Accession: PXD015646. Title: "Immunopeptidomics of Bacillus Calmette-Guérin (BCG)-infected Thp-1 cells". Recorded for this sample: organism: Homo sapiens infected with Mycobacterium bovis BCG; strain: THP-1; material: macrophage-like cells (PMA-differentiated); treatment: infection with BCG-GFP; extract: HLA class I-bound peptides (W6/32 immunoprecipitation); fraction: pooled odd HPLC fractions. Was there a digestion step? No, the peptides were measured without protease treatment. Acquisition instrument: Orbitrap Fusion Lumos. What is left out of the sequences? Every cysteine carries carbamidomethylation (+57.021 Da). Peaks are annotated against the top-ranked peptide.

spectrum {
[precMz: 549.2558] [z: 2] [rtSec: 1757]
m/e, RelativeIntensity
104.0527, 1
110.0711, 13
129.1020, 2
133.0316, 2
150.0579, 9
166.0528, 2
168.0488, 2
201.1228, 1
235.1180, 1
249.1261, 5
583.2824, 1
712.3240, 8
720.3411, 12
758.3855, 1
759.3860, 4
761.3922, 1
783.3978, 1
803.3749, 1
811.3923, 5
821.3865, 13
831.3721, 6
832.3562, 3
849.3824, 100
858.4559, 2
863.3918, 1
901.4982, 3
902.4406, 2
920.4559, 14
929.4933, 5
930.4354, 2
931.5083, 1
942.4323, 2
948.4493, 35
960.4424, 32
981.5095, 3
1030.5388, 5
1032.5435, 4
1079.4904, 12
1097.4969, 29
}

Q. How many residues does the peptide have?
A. The peptide has 9 residues.

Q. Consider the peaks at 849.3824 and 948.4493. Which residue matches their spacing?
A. Subtraction gives 99.0669, which matches the residue mass of valine (V) (99.0684).

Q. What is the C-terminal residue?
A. It is methionine (M).

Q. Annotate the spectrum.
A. 104.0527 is M immonium, 110.0711 is H immonium, 150.0579 is y1, 235.1180 is b2, 249.1261 is y2, 583.2824 is int(PREAE), 712.3240 is int(PREAEE), 720.3411 is b6, 821.3865 is a7, 831.3721 is b7-H2O, 832.3562 is b7-NH3, 849.3824 is b7, 863.3918 is y7, 920.4559 is a8, 930.4354 is b8-H2O, 942.4323 is y8-H2O, 948.4493 is b8, 960.4424 is y8, 1097.4969 is precursor

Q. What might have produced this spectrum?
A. HPREAEEVM
Estimated confidence: 99%

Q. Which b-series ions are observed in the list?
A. b2, b6, b7 and b8.

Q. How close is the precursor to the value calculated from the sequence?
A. theoretical_mz=549.2558; error=-0.1 ppm.